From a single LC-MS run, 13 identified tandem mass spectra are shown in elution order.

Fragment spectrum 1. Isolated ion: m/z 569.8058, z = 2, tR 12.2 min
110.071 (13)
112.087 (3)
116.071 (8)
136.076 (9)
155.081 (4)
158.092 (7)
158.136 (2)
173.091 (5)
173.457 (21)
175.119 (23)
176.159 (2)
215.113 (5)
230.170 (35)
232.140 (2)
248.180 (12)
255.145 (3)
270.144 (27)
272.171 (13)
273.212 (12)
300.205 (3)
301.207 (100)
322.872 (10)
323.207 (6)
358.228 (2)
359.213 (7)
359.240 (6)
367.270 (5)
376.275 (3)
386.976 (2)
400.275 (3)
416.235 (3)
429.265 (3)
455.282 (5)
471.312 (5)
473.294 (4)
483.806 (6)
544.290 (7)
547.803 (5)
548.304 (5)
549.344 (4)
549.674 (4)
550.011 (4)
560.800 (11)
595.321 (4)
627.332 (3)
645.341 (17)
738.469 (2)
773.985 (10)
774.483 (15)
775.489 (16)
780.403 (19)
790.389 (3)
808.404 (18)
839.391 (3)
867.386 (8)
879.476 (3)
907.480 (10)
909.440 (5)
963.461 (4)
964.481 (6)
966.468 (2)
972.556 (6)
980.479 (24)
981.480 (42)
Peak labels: 175.12 = y1; 232.14 = y2; 595.32 = y5; 780.40 = y7; 359.21 = b1; 416.24 = b2; 544.29 = b3; 645.34 = b4; 808.40 = b5; 907.48 = b6; 158.09 = y1-NH3; 215.11 = y2-NH3; 627.33 = b4-H2O; 790.39 = b5-H2O; 879.48 = a6; 560.80 = p-H2O²⁺; 112.09 = Imm-R-NH3; 136.08 = Imm-Y; 230.17 = cleaved tag
Sequence: (tmt)-EGQTYVGR
P(correct): 99%
Next best: none found
Modifications: a TMT 6/10/11-plex tag on the N-terminus | Calculated monoisotopic mass: 1137.5981 Da

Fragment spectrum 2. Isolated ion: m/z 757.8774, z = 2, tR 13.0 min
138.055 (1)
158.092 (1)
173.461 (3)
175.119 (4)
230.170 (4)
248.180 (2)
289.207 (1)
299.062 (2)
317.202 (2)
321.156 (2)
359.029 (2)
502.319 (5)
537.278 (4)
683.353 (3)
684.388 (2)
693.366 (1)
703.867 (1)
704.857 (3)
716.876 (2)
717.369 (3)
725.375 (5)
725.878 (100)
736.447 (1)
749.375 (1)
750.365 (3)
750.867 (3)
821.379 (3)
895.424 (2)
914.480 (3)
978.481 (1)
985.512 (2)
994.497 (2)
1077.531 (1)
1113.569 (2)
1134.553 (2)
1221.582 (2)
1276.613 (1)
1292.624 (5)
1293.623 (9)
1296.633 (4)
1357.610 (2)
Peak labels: 175.12 = y1; 537.28 = y4; 895.42 = y7; 994.50 = y8; 317.20 = b1; 978.48 = b7; 158.09 = y1-NH3; 321.16 = y2-NH3; 1077.53 = y9-CH4SO; 1134.55 = y10-CH4SO; 684.39 = b5-CH4SO; 914.48 = b7-CH4SO; 985.51 = b8-CH4SO; 1113.57 = b9-CH4SO; 289.21 = a1; 725.88 = p-CH4SO²⁺; 230.17 = cleaved tag
Sequence: (tmt)-SGM(ox)VQTEAQYR
P(correct): 90%
Next best: none found
Modifications: a TMT 6/10/11-plex tag on the N-terminus and oxidation on M3 | Calculated monoisotopic mass: 1513.7398 Da

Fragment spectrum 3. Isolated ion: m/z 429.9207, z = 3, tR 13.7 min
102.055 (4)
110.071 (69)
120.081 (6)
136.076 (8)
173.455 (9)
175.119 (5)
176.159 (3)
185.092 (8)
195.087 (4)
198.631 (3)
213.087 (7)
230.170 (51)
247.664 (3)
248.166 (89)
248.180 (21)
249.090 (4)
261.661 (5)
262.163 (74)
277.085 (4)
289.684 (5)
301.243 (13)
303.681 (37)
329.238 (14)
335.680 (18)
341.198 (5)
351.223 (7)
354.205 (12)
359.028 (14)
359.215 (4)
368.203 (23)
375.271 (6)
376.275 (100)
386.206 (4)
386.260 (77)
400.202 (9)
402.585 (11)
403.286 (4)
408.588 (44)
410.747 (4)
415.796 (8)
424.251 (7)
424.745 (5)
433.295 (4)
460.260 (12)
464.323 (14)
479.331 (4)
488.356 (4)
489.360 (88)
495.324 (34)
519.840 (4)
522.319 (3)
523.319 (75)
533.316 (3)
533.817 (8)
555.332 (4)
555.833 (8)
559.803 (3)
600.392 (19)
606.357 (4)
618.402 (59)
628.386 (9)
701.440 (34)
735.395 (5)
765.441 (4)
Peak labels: 376.28 = y1; 489.36 = y2; 618.40 = y3; 765.44 = y4; 329.24 = b1; 386.26 = b2; 523.32 = b3; 262.16 = b3²⁺; 335.68 = b4²⁺; 400.20 = b5²⁺; 600.39 = y3-H2O; 701.44 = y4-CH4SO; 606.36 = b4-CH4SO; 735.40 = b5-CH4SO; 301.24 = a1; 495.32 = a3; 408.59 = p-CH4SO³⁺; 195.09 = internal GH; 249.09 = internal M(ox)E-CO; 277.09 = internal M(ox)E; 102.06 = Imm-E; 110.07 = Imm-H; 230.17 = cleaved tag
Sequence: (tmt)-VGHM(ox)ELK(tmt)
P(correct): 99%
Next best: none found
Modifications: a TMT 6/10/11-plex tag on the N-terminus, oxidation on M4 and a TMT 6/10/11-plex tag on K7 | Calculated monoisotopic mass: 1286.7422 Da

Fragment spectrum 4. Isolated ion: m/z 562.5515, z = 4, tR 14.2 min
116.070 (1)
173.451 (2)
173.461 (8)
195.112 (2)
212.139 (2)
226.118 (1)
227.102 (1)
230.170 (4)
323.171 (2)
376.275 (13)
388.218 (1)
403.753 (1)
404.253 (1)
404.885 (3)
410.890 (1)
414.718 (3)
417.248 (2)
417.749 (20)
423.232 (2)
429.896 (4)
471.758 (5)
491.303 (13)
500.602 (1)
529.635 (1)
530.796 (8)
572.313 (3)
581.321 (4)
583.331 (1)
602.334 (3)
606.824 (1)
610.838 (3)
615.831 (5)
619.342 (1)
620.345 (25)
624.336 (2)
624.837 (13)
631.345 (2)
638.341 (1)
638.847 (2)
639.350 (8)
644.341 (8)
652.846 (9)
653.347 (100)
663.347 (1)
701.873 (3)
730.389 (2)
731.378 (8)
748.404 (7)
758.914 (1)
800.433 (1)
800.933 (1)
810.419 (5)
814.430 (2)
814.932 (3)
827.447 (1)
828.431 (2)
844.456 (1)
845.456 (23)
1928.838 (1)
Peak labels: 376.28 = y1; 491.30 = y2; 620.35 = y3; 748.40 = y4; 845.46 = y5; 423.23 = y5²⁺; 471.76 = y6²⁺; 644.34 = y13³⁺; 417.75 = b3²⁺; 530.80 = b5²⁺; 581.32 = b6²⁺; 624.84 = b7²⁺; 653.35 = b8²⁺; 701.87 = b9²⁺; 814.43 = b11²⁺; 602.33 = y3-H2O; 730.39 = y4-H2O; 731.38 = y4-NH3; 827.45 = y5-H2O; 828.43 = y5-NH3; 414.72 = y5-NH3²⁺; 572.31 = b6-H2O²⁺; 615.83 = b7-H2O²⁺; 195.11 = internal PP; 226.12 = internal PQ; 227.10 = internal PE; 323.17 = internal PPQ; 230.17 = cleaved tag; 814.93 = b11²⁺+i
Sequence: (tmt)-SC(cam)K(tmt)PETSGPPQEDK(tmt)
P(correct): 99%
Next best: none found
Modifications: a TMT 6/10/11-plex tag on the N-terminus, carbamidomethylation on C2, a TMT 6/10/11-plex tag on K3 and a TMT 6/10/11-plex tag on K14 | Calculated monoisotopic mass: 2246.1821 Da

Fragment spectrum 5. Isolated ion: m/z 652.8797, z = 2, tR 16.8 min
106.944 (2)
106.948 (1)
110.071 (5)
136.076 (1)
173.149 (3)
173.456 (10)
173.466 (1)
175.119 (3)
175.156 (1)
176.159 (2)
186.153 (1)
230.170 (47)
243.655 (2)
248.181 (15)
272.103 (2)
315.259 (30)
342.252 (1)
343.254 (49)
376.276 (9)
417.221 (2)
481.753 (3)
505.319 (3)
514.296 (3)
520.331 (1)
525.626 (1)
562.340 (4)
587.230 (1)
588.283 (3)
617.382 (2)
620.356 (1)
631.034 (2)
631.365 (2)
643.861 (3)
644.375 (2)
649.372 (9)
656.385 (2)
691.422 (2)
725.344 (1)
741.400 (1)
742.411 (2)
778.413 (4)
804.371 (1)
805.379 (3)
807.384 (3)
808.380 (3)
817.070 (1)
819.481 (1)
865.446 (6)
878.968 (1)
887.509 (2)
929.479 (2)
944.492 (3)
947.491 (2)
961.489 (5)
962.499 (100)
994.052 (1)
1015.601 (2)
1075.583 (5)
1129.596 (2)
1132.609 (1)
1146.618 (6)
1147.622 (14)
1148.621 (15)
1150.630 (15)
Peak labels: 376.28 = y1; 505.32 = y2; 562.34 = y3; 649.37 = y4; 778.41 = y5; 865.45 = y6; 962.50 = y7; 481.75 = y7²⁺; 343.25 = b1; 656.39 = b4; 929.48 = b7; 631.37 = y4-H2O; 944.49 = y7-H2O; 315.26 = a1; 587.23 = internal PSESGE; 230.17 = cleaved tag
Sequence: (tmt)-IPSESGEK(tmt)
P(correct): 99%
Next best: none found
Modifications: a TMT 6/10/11-plex tag on the N-terminus and a TMT 6/10/11-plex tag on K8 | Calculated monoisotopic mass: 1303.7389 Da

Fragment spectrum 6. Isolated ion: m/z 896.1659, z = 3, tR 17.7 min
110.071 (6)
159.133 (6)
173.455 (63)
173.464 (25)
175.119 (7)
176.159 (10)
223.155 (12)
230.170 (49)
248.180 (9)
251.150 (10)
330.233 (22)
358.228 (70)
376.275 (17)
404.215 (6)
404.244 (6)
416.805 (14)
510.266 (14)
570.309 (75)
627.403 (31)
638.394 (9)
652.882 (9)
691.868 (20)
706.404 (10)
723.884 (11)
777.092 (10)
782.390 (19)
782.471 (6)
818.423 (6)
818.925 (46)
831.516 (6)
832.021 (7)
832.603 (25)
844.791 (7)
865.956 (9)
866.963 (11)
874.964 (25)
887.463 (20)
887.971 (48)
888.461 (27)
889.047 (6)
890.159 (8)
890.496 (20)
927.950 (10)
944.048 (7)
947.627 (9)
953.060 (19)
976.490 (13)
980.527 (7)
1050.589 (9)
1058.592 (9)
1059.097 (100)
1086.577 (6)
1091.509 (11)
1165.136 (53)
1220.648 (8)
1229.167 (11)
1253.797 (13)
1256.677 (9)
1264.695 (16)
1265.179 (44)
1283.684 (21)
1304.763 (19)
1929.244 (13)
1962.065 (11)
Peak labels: 376.28 = y1; 832.60 = y3; 416.81 = y3²⁺; 947.63 = y4; 1304.76 = y7; 652.88 = y7²⁺; 831.52 = y8²⁺; 953.06 = y10²⁺; 1059.10 = y12²⁺; 706.40 = y12³⁺; 1165.14 = y14²⁺; 777.09 = y14³⁺; 358.23 = b1; 570.31 = b3; 782.39 = b5; 691.87 = b8²⁺; 927.95 = b12²⁺; 944.05 = y10-H2O²⁺; 1050.59 = y12-NH3²⁺; 330.23 = a1; 890.16 = p-H2O³⁺; 890.50 = p-NH3³⁺; 230.17 = cleaved tag; 832.02 = y8²⁺+i
Sequence: (tmt)-QPDPDENK(tmt)PMEDK(tmt)VK(tmt)
P(correct): 99%
Next best: none found
Modifications: a TMT 6/10/11-plex tag on the N-terminus, a TMT 6/10/11-plex tag on K8, a TMT 6/10/11-plex tag on K13 and a TMT 6/10/11-plex tag on K15 | Calculated monoisotopic mass: 2685.4819 Da

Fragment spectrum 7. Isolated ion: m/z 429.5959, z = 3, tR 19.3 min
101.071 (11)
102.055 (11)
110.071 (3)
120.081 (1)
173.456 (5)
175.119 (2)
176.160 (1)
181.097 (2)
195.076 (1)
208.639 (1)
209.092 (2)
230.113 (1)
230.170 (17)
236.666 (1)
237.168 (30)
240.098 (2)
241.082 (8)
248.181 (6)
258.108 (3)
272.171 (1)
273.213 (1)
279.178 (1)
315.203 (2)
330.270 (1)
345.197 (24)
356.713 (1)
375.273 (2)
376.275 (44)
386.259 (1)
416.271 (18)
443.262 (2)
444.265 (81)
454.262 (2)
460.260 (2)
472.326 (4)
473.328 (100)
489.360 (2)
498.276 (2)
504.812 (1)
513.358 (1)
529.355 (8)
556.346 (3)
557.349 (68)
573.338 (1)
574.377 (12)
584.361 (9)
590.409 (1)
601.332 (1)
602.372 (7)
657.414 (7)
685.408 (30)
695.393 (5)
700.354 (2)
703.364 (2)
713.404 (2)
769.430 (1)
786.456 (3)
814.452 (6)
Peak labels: 376.28 = y1; 473.33 = y2; 237.17 = y2²⁺; 602.37 = y3; 345.20 = b1; 444.27 = b2; 557.35 = b3; 685.41 = b4; 814.45 = b5; 584.36 = y3-H2O; 713.40 = y4-NH3; 356.71 = y4-H2O²⁺; 416.27 = a2; 529.36 = a3; 657.41 = a4; 786.46 = a5; 230.11 = internal QE-CO; 240.10 = internal QE-H2O; 258.11 = internal QE; 101.07 = Imm-Q; 102.06 = Imm-E; 230.17 = cleaved tag
Sequence: (tmt)-DVLQEPK(tmt)
P(correct): 99%
Next best: none found
Modifications: a TMT 6/10/11-plex tag on the N-terminus and a TMT 6/10/11-plex tag on K7 | Calculated monoisotopic mass: 1285.7647 Da

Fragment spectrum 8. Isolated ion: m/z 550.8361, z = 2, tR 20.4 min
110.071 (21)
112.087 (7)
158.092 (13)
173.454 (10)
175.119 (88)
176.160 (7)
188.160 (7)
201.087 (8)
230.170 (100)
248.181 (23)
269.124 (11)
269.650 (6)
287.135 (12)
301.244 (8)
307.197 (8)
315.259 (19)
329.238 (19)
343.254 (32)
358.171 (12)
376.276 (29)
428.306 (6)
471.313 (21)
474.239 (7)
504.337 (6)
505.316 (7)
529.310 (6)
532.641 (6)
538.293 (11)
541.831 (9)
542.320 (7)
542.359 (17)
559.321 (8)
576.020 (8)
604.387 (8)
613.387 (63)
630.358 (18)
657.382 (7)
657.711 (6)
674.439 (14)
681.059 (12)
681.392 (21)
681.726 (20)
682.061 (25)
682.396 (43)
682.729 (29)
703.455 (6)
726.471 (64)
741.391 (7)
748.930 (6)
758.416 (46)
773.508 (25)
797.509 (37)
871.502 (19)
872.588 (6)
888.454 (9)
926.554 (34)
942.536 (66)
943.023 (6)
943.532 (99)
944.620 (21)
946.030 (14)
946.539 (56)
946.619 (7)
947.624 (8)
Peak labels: 175.12 = y1; 559.32 = y5; 630.36 = y6; 758.42 = y7; 343.25 = b1; 471.31 = b2; 613.39 = b4; 726.47 = b5; 797.51 = b6; 926.55 = b7; 158.09 = y1-NH3; 287.14 = y2-NH3; 358.17 = y3-NH3; 741.39 = y7-NH3; 315.26 = a1; 541.83 = p-H2O²⁺; 542.32 = p-NH3²⁺; 112.09 = Imm-R-NH3; 230.17 = cleaved tag
Sequence: (tmt)-LQAALAER
P(correct): 99%
Next best: none found
Modifications: a TMT 6/10/11-plex tag on the N-terminus | Calculated monoisotopic mass: 1099.6552 Da

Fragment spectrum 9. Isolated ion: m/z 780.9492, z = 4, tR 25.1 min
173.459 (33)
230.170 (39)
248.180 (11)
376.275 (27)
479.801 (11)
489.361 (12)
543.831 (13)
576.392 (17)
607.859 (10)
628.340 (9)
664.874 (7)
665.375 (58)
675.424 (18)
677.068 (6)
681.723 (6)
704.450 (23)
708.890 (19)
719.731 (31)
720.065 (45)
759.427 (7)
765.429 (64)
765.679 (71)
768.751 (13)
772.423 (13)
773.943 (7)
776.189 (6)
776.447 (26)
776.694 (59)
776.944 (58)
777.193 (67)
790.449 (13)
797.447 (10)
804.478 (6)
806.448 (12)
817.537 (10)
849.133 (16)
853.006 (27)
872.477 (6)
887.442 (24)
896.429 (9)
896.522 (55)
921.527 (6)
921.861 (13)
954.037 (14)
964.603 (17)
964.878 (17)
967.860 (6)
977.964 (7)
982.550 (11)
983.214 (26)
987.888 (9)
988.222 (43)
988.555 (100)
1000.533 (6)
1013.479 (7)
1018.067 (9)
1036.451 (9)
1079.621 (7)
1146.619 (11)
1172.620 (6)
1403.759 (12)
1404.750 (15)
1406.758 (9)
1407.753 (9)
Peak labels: 376.28 = y1; 489.36 = y2; 576.39 = y3; 704.45 = y4; 817.54 = y5; 964.60 = y6; 1079.62 = y7; 804.48 = y10²⁺; 853.01 = y11²⁺; 896.52 = y12²⁺; 954.04 = y13²⁺; 1018.07 = y14²⁺; 1146.62 = y16²⁺; 921.53 = y18³⁺; 479.80 = b4²⁺; 543.83 = b5²⁺; 607.86 = b6²⁺; 665.38 = b7²⁺; 708.89 = b8²⁺; 719.73 = b13³⁺; 768.75 = b14³⁺; 806.45 = b15³⁺; 849.13 = b16³⁺; 776.45 = p-H2O⁴⁺; 776.69 = p-NH3⁴⁺; 230.17 = cleaved tag; 720.07 = b13³⁺+i; 776.94 = p-NH3⁴⁺+i; 777.19 = p-NH3⁴⁺+2i; 921.86 = y18³⁺+i
Sequence: (tmt)-ELK(tmt)EQQDSPGNK(tmt)DFLQSLK(tmt)
P(correct): 99%
Next best: none found
Modifications: a TMT 6/10/11-plex tag on the N-terminus, a TMT 6/10/11-plex tag on K3, a TMT 6/10/11-plex tag on K12 and a TMT 6/10/11-plex tag on K19 | Calculated monoisotopic mass: 3119.7638 Da

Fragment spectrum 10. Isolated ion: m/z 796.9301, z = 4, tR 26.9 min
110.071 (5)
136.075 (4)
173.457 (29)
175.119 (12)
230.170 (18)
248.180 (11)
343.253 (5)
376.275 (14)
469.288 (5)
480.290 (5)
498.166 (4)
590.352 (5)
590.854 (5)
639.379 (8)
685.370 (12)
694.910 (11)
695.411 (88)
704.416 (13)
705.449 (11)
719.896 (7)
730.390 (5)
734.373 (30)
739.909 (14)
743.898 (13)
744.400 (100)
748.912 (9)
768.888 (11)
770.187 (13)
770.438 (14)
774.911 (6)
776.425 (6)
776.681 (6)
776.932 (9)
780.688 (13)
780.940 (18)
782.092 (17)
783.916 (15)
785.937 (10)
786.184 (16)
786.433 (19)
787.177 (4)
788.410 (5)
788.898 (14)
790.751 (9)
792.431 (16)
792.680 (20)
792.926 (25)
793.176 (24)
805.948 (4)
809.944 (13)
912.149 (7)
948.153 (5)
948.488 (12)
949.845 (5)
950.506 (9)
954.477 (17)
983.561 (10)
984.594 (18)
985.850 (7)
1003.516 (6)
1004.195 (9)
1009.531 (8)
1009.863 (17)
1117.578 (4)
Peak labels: 175.12 = y1; 469.29 = y5²⁺; 590.35 = y7²⁺; 783.92 = y10²⁺; 954.48 = y13²⁺; 734.37 = y15³⁺; 948.15 = y21³⁺; 343.25 = b1; 984.59 = b7; 639.38 = b9²⁺; 809.94 = b12²⁺; 1003.52 = b15²⁺; 912.15 = b19³⁺; 949.85 = b20³⁺; 1004.20 = b21³⁺; 774.91 = y10-H2O²⁺; 792.43 = p-H2O⁴⁺; 792.68 = p-NH3⁴⁺; 110.07 = Imm-H; 136.08 = Imm-Y; 230.17 = cleaved tag; 590.85 = y7²⁺+i; 792.93 = p-NH3⁴⁺+i; 793.18 = p-NH3⁴⁺+2i; 948.49 = y21³⁺+i
Sequence: (tmt)-LQLLTGEHRPEDEEELEK(tmt)ELYR
P(correct): 90%
Next best: none found
Modifications: a TMT 6/10/11-plex tag on the N-terminus and a TMT 6/10/11-plex tag on K18 | Calculated monoisotopic mass: 3183.6818 Da

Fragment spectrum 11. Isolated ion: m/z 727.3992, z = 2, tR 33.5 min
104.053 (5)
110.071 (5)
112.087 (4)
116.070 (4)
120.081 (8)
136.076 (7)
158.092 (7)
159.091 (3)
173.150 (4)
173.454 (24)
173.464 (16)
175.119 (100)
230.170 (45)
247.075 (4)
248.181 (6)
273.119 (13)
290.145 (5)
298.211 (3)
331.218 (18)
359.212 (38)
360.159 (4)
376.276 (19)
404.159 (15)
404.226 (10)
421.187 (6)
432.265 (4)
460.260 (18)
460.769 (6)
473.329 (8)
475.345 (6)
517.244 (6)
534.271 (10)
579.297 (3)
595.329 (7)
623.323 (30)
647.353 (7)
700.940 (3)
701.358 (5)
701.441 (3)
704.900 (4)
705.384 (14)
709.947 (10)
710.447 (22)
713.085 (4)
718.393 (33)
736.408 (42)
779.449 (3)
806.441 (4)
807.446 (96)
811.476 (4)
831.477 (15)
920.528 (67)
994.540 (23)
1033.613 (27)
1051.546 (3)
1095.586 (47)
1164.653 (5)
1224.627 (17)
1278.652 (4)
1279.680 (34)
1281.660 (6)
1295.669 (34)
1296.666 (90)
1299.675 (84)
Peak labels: 175.12 = y1; 290.15 = y2; 421.19 = y3; 534.27 = y4; 647.35 = y5; 718.39 = y6; 831.48 = y7; 994.54 = y8; 1095.59 = y9; 359.21 = b1; 460.26 = b2; 623.32 = b3; 736.41 = b4; 807.45 = b5; 920.53 = b6; 1033.61 = b7; 1164.65 = b8; 1279.68 = b9; 158.09 = y1-NH3; 273.12 = y2-NH3; 404.16 = y3-NH3; 517.24 = y4-NH3; 331.22 = a1; 432.27 = a2; 595.33 = a3; 779.45 = a5; 247.08 = internal MD; 298.21 = internal LAI; 360.16 = internal LMD; 104.05 = Imm-M; 112.09 = Imm-R-NH3; 136.08 = Imm-Y; 230.17 = cleaved tag
Sequence: (tmt)-ETYLAILMDR
P(correct): 99%
Next best: none found
Modifications: a TMT 6/10/11-plex tag on the N-terminus | Calculated monoisotopic mass: 1452.7849 Da

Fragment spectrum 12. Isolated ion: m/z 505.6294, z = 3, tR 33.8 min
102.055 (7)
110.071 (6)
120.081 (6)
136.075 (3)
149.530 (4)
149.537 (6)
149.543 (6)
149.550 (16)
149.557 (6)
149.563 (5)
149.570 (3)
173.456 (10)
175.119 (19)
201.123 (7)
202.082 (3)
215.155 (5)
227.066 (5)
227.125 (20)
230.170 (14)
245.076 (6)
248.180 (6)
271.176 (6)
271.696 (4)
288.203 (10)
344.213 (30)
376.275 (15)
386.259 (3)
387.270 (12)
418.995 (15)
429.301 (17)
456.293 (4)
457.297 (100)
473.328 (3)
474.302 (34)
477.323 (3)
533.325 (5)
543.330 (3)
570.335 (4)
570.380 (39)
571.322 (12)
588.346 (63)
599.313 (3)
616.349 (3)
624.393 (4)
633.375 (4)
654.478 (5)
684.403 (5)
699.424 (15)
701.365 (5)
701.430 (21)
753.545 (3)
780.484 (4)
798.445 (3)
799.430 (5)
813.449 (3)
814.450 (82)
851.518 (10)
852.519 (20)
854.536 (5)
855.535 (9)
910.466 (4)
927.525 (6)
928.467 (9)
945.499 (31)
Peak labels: 175.12 = y1; 288.20 = y2; 387.27 = y3; 474.30 = y4; 588.35 = y5; 701.43 = y6; 945.50 = y8; 344.21 = b1; 457.30 = b2; 570.38 = b3; 699.42 = b4; 814.45 = b5; 927.53 = b6; 271.18 = y2-NH3; 456.29 = y4-H2O; 570.34 = y5-H2O; 571.32 = y5-NH3; 684.40 = y6-NH3; 798.45 = y7-H2O; 799.43 = y7-NH3; 928.47 = y8-NH3; 429.30 = a2; 202.08 = internal NS; 227.07 = internal ED-H2O; 245.08 = internal ED; 102.06 = Imm-E; 230.17 = cleaved tag
Sequence: (tmt)-NIIEDLNSVIR
P(correct): 99%
Next best: none found
Modifications: a TMT 6/10/11-plex tag on the N-terminus | Calculated monoisotopic mass: 1513.8667 Da

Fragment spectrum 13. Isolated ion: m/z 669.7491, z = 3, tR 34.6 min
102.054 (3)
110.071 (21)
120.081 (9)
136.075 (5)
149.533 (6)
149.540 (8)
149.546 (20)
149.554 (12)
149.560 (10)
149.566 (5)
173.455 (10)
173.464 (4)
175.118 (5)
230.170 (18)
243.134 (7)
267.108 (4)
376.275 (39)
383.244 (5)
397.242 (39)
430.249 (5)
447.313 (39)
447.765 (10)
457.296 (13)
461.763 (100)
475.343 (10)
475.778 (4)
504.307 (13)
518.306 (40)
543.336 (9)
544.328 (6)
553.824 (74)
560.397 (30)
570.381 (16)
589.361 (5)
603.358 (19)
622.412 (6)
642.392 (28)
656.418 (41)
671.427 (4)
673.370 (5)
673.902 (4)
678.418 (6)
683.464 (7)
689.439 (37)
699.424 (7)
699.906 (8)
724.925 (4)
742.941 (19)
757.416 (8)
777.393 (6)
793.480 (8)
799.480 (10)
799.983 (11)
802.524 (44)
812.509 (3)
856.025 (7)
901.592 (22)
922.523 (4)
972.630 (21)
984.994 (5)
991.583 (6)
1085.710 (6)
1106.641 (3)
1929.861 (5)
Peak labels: 376.28 = y1; 447.31 = y2; 560.40 = y3; 689.44 = y4; 802.52 = y5; 901.59 = y6; 972.63 = y7; 1085.71 = y8; 430.25 = b2; 543.34 = b3; 656.42 = b4; 793.48 = b5; 397.24 = b5²⁺; 922.52 = b6; 461.76 = b6²⁺; 518.31 = b7²⁺; 1106.64 = b8; 553.82 = b8²⁺; 603.36 = b9²⁺; 671.43 = y4-H2O; 243.13 = internal EI; 267.11 = internal HE; 102.05 = Imm-E; 110.07 = Imm-H; 230.17 = cleaved tag
Sequence: (tmt)-AEILHEIAVLELAK(tmt)
P(correct): 99%
Next best: none found
Modifications: a TMT 6/10/11-plex tag on the N-terminus and a TMT 6/10/11-plex tag on K14 | Calculated monoisotopic mass: 2006.2182 Da

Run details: Taxonomy: Homo sapiens. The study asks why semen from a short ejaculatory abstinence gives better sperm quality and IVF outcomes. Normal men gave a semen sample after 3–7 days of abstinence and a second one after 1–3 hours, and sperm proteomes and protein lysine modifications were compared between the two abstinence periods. Conditions of this sample: material: sperm from semen; clinical group: normal. Proteolysis was carried out with trypsin. Precursors were fragmented using HCD; instrument: Orbitrap Fusion.